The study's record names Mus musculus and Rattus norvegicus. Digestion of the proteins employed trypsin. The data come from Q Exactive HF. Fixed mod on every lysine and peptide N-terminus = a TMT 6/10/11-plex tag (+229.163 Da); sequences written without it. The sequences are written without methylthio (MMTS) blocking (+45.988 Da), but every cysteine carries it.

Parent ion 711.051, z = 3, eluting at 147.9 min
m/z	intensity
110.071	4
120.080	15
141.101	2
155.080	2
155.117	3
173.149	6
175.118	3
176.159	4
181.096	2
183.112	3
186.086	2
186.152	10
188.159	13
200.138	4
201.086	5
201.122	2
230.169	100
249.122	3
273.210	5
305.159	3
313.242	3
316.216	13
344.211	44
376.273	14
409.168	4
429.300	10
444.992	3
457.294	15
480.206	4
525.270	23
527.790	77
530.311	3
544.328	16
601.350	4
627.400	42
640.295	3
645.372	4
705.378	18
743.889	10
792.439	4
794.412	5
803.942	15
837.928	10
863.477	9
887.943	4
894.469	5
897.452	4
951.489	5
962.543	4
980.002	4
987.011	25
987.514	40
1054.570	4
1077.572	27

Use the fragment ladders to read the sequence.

In neutral form, the 3+ precursor at m/z 711.051 has a mass of 2130.131 Da.

Stepping through the y ions from the C-terminus, beginning from water plus a proton (19.018):
y1 376.273: +357.255 = K(+229.16)
y2 525.270: +148.997 = C(+45.99)
y3 640.295: +115.025 = D
y5 1054.570: +414.275 = tentatively G + K(+229.16), order unknown
Beyond the last y ion, up to the whole peptide (MH+): 1076.57 = a gap of unknown composition

With a proton (1.007) as the starting point, the b ladder from the N-terminus reads:
b1 344.211: +343.204 = N with the terminal +229.16
b2 457.294: +113.083 = L/I
b3 544.328: +87.034 = S
b4 645.372: +101.044 = T
b5 792.439: +147.067 = F
b6 863.477: +71.038 = A
b7 962.543: +99.066 = V
b8 1077.572: +115.029 = D

The steps fix NLSTFAVD[414.275 Da]DCK, where a mass stands for residues that they leave open. Read L as L or I.

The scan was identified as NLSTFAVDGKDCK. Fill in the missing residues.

GK(tmt) accounts for the 414.275 gap (calc. 414.279).
Whole peptide: calculated 2130.142 Da, measured 2130.131.

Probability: 99%
Matched peaks:
tag ion: 230.169
y5++: 527.790
b1: 344.211
b8: 1077.572
y2: 525.270
parent-NH3+++: 705.378
b3: 544.328
b2: 457.294
F immonium: 120.080
b11++: 803.942
y1: 376.273
a1: 316.216
a2: 429.300
y11++: 837.928
y9++: 743.889
b6: 863.477
y10++: 794.412
y12++: 894.469
b7: 962.543
b4: 645.372
b5: 792.439
y5: 1054.570
y3: 640.295
int(DGK): 530.311
int(TF): 249.122
int(LS-H2O): 183.112
int(LS): 201.122